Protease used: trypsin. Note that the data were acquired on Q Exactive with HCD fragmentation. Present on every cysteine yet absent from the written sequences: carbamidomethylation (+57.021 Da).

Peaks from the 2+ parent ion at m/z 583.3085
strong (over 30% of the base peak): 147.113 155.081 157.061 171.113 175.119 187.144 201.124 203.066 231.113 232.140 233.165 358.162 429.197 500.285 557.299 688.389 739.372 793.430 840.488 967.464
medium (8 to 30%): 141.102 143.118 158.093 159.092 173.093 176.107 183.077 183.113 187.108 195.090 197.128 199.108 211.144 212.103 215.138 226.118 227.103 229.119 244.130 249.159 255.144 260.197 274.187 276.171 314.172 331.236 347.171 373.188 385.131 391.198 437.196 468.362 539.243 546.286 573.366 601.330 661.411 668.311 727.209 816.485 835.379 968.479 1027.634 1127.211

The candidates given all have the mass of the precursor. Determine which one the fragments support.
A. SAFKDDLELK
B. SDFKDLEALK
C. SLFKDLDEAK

SDFKDLEALK, option B.

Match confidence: 0.99
Matched peaks: 147.113: y(1), 203.066: b(2), 260.197: y(2), 331.236: y(3), 573.366: y(5), 688.389: y(6), 816.485: y(7), 835.379: b(7)